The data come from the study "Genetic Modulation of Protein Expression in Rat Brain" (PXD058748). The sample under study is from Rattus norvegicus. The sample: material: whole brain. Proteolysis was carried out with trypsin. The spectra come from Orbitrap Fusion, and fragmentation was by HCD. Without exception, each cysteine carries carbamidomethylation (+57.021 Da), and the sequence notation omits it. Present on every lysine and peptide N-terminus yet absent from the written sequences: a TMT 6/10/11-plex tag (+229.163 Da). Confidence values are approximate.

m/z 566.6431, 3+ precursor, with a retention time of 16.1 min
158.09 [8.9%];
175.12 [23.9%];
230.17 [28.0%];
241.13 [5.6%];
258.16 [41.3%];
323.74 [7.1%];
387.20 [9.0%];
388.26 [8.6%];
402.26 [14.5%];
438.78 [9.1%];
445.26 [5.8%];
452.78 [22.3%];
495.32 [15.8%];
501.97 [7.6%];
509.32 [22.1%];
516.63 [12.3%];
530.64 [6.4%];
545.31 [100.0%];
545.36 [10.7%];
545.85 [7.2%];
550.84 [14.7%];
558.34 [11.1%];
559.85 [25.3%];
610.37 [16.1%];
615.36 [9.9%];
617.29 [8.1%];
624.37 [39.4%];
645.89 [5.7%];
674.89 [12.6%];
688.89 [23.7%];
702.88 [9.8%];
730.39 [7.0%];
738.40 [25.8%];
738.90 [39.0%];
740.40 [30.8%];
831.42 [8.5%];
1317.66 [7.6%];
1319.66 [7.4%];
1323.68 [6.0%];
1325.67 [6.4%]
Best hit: SKETLTEEM(+15.99)R
Match confidence: 0.99
Modified residues: oxidation on M9 | Chemical formula: C65[13C]8H126N16[15N]2O25S | Calculated mass: 1696.9071 Da | Share of listed intensity explained: 59% | Backbone bonds with an ion: 7 of 9 | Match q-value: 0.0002 | Organism: Rattus norvegicus | Observed mass: 1696.907 Da | Order not fixed by the main ion series: S1-E3
Peak annotations: parent-CH4SO 3+ at 545.31 | y2-CH4SO at 258.16 | b7 2+ at 624.37 | intact tag at 230.17 | b6 2+ at 559.85 | y1 at 175.12 | b8 2+ at 688.89 | b4 2+ at 452.78 | b5 2+ at 509.32 | b6-H2O 2+ at 550.84 | b3 2+ at 402.26 | b7-H2O 2+ at 615.36 | y3-CH4SO at 387.20 | y1-NH3 at 158.09 | y7-CH4SO at 831.42 | y5-CH4SO at 617.29